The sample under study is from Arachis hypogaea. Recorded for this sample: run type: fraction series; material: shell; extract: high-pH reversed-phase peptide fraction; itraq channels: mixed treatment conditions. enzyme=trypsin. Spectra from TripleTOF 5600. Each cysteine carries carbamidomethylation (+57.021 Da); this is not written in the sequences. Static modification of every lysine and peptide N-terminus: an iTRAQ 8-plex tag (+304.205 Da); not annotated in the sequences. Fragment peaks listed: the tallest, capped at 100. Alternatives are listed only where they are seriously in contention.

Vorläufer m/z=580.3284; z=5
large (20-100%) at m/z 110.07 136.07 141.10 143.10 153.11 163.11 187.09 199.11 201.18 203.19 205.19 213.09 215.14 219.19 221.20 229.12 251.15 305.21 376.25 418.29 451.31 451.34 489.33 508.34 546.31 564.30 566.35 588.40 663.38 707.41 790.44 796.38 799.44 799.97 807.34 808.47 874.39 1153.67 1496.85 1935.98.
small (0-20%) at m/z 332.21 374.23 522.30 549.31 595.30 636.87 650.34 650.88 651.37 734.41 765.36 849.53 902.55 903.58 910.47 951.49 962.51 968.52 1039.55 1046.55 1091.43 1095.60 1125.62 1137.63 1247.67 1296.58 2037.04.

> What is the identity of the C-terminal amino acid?
Lysine, symbol K.

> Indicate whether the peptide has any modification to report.
None to report.

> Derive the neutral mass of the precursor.
2896.606 Da; that is (m/z − 1.00728) times 5.

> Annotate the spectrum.
451.31 [y1]; 566.35 [y2]; 332.21 [y3²⁺]; 418.29 [b1]; 489.33 [b2]; 588.40 [b3]; 902.55 [b7]; 1153.67 [b10]; 650.88 [b11²⁺]; 707.41 [b12²⁺]; 808.47 [b14²⁺]; 549.31 [y2-NH3]; 734.41 [y11-NH3²⁺]; 1496.85 [b13-H2O]; 799.44 [b14-H2O²⁺]; 110.07 [immonium H]

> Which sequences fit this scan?
#1 IAVLGGSHGGFLTTHLIGQAPDK	99%

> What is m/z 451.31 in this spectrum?
The ion y1 accounts for m/z 451.31: the last residue (K), charge 1+.

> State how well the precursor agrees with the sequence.
Error in ppm: -11.3 (calculated m/z 580.3350).

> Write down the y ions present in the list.
y1, y2 and y3.

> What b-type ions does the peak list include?
b1, b2, b3, b7, b10, b11, b12 and b14.